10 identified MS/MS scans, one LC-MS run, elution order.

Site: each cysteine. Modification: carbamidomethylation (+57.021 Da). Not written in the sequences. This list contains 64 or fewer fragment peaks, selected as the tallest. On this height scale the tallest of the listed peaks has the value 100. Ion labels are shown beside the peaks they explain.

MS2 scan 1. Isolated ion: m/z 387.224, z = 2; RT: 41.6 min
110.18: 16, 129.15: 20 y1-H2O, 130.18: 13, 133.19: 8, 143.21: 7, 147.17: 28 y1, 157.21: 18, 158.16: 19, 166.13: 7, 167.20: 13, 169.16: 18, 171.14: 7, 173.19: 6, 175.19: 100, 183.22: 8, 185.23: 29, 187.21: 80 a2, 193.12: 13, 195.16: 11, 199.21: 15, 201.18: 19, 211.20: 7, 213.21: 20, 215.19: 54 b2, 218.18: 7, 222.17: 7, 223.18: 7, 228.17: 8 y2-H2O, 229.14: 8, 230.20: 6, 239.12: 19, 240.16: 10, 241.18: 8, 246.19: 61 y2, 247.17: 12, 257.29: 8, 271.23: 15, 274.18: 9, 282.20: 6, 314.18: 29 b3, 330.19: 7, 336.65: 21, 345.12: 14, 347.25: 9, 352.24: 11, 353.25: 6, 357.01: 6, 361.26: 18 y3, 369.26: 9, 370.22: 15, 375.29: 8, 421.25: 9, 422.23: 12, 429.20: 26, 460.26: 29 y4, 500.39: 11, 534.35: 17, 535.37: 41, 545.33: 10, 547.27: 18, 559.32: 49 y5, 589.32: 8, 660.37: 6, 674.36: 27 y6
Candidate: VDVVDVK 99%
Calculated mass: 772.4331 Da; Bonds covered: 6 of 6

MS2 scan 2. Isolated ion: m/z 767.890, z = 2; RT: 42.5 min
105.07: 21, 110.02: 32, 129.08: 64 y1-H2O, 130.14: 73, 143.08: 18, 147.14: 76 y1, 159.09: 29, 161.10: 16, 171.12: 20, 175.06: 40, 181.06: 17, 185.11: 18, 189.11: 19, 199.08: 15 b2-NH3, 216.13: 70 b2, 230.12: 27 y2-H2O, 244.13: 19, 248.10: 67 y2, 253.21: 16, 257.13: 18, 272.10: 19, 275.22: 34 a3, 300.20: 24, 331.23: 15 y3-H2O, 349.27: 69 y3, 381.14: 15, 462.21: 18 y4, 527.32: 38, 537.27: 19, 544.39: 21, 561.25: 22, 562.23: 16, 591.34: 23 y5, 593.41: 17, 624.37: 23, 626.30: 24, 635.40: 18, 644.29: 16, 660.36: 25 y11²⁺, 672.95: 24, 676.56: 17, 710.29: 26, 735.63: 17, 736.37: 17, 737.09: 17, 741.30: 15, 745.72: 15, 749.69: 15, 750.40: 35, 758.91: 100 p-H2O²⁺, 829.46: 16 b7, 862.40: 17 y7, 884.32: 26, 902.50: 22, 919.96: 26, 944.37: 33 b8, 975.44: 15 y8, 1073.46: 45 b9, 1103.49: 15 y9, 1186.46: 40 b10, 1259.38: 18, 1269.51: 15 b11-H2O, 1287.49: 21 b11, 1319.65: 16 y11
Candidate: SQSEQIRDELTTK 99%
Calculated mass: 1533.7635 Da; Bonds covered: 10 of 12

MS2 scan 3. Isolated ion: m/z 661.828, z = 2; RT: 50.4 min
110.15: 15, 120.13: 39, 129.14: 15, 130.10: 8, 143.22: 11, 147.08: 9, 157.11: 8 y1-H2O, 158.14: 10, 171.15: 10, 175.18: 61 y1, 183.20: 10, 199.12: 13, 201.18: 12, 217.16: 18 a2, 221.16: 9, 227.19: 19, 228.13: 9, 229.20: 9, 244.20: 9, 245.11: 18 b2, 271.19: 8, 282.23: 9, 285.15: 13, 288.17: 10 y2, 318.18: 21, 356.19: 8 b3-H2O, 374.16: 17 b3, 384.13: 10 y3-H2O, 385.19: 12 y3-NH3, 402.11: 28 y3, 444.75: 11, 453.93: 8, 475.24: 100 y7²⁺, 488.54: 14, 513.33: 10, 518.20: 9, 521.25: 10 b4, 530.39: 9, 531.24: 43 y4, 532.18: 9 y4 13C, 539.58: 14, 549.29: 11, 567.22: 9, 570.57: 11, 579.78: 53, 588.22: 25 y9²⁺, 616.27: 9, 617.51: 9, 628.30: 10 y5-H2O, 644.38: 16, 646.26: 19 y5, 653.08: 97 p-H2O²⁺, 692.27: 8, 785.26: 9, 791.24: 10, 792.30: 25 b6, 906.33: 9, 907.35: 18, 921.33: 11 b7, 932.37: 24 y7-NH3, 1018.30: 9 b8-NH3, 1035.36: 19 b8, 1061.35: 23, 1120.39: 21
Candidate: FPEFRDENIR 99%
Calculated mass: 1321.6415 Da; Bonds covered: 9 of 9

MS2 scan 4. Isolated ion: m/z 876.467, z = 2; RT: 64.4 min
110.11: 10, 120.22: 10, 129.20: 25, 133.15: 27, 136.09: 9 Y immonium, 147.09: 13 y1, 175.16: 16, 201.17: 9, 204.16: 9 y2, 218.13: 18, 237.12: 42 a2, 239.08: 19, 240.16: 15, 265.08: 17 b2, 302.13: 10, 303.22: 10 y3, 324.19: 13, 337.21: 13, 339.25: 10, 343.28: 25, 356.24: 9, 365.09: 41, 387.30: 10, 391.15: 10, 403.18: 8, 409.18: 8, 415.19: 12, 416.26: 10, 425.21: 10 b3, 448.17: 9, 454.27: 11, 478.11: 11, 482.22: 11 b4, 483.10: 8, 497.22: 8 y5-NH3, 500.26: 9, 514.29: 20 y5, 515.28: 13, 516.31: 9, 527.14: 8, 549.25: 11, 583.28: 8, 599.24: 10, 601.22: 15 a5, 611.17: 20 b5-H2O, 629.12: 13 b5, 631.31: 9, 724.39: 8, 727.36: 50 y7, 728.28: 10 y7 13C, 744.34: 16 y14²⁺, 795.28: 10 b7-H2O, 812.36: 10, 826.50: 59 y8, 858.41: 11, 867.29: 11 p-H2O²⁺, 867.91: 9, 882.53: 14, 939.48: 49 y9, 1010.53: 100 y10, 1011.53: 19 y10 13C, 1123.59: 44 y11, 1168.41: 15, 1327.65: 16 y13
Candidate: TYCGFIAIVGRPNVGK 99%
Calculated mass: 1750.9189 Da; Bonds covered: 12 of 15

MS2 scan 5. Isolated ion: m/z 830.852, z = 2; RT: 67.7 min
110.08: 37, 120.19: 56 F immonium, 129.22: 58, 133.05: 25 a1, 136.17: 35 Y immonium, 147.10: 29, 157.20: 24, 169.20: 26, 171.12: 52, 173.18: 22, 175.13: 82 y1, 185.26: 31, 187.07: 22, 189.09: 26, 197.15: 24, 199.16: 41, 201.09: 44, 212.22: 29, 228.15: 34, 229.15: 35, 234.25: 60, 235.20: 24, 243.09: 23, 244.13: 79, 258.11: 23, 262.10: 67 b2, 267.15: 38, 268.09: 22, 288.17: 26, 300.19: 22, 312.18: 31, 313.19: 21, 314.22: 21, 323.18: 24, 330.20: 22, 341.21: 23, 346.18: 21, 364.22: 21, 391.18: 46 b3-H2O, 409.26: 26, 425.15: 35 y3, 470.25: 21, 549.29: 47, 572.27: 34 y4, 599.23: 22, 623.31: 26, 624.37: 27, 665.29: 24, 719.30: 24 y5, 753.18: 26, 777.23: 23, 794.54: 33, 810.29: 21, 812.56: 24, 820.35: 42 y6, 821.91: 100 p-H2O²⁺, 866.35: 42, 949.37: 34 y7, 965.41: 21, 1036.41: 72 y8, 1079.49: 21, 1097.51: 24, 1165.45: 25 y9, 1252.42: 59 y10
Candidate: CTFSESETFFSYR 99%
Calculated mass: 1659.6875 Da; Bonds covered: 10 of 12

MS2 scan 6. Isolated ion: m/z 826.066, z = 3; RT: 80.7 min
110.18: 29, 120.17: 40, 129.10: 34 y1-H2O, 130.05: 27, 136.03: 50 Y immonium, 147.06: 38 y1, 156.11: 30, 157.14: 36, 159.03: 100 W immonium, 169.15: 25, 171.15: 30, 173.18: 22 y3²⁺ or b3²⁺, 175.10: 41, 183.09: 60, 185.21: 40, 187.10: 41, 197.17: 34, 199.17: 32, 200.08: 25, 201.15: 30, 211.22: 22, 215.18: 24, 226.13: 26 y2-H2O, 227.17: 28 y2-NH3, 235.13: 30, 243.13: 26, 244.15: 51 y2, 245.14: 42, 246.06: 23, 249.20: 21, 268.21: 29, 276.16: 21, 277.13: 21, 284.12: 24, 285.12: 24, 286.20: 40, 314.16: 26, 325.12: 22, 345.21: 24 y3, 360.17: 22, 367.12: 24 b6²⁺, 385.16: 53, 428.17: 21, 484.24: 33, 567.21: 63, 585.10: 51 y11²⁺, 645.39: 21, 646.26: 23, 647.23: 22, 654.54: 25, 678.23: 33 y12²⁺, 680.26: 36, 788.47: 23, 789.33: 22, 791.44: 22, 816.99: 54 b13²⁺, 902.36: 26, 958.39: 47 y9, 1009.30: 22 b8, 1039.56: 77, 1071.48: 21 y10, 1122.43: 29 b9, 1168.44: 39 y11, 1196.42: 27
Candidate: DNDMKELYLWPINADQQGTPK 99%
Calculated mass: 2475.1740 Da; Bonds covered: 10 of 20

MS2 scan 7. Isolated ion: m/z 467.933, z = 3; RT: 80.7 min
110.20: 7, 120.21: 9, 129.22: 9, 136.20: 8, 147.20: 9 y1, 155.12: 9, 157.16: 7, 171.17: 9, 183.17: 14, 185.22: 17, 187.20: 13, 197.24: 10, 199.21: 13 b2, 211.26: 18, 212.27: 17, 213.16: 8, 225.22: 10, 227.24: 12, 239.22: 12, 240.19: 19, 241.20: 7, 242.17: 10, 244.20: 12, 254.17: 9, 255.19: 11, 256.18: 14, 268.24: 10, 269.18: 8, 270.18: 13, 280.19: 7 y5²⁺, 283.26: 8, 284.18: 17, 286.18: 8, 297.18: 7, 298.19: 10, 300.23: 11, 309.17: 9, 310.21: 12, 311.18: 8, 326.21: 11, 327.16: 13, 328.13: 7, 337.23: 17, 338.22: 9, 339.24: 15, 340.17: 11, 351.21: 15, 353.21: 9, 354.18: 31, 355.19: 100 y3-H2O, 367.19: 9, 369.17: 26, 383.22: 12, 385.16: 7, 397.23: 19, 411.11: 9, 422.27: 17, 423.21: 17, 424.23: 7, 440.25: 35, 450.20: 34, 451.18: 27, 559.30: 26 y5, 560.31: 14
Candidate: TPETLSTLGELLK 90%
Calculated mass: 1400.7763 Da; Bonds covered: 3 of 12

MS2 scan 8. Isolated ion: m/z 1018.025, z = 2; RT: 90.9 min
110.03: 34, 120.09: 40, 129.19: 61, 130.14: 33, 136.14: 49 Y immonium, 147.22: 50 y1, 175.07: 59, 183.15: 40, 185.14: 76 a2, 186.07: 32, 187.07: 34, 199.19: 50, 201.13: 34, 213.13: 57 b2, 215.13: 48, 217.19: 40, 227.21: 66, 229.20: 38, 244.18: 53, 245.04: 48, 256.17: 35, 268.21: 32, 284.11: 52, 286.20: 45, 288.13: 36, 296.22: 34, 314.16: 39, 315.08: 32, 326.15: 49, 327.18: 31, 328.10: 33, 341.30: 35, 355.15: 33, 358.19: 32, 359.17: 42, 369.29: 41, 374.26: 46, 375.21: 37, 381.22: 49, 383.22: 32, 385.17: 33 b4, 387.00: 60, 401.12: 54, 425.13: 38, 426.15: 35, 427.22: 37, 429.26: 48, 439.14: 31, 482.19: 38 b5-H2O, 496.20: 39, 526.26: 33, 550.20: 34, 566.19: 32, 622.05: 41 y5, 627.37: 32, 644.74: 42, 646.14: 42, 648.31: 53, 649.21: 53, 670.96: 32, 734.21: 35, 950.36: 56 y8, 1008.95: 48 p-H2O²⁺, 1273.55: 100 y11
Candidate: VIGDDVYPILSLQSCLDK 90%
Calculated mass: 2034.0343 Da; Bonds covered: 6 of 17

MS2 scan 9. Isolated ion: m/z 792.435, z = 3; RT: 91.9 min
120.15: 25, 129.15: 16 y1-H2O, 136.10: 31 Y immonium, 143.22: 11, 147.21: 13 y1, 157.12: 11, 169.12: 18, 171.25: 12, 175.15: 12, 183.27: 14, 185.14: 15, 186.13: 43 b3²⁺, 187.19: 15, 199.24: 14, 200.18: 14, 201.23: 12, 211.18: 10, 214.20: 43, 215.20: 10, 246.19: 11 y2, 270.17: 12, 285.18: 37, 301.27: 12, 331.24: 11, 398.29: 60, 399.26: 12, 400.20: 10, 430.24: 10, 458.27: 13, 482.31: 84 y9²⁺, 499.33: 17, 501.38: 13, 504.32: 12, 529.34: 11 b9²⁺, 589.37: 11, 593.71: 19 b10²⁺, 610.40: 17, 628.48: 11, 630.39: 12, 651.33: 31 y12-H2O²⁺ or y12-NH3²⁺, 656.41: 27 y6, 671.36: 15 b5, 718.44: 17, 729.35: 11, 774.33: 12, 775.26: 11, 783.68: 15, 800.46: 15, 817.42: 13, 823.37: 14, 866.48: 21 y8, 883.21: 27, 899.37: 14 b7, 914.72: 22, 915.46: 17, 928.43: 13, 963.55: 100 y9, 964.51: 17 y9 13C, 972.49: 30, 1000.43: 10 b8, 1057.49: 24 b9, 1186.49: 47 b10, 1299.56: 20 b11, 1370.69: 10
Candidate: EIQHYLDTGELLPPLPLAEVK 99%
Calculated mass: 2374.2784 Da; Bonds covered: 12 of 20

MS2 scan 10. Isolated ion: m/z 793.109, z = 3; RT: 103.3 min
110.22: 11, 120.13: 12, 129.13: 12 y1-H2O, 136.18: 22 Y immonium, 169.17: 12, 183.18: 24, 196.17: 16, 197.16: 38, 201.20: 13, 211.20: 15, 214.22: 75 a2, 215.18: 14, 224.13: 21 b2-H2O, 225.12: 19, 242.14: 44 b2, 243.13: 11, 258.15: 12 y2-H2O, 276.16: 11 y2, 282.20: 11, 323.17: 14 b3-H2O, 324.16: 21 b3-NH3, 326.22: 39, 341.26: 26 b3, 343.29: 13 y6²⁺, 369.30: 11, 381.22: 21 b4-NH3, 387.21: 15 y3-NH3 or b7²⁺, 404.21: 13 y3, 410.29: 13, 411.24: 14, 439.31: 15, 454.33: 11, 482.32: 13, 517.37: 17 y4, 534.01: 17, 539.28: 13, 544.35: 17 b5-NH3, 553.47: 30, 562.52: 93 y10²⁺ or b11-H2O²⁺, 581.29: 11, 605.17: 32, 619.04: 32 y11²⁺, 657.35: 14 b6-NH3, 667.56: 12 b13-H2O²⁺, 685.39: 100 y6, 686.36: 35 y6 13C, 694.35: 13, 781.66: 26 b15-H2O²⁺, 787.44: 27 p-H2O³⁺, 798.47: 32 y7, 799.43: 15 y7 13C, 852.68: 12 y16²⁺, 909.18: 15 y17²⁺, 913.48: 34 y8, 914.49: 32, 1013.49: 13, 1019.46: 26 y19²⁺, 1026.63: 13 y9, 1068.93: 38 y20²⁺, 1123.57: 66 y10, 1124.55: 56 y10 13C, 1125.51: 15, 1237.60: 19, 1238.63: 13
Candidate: QLVGYLVSHSGLPLDLPALQEK 99%
Calculated mass: 2376.3053 Da; Bonds covered: 13 of 21

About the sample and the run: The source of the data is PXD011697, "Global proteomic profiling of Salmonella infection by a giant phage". Organism: Salmonella phage SPN3US. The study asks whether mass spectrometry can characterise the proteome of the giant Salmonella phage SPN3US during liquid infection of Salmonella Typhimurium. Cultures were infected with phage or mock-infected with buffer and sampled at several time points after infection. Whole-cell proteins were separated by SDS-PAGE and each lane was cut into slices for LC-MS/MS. The sample: material: cells; medium: M9CA medium with glucose. enzyme=trypsin. MS instrument: Orbitrap Fusion Lumos. Fragment tolerance: 0.5 m/z.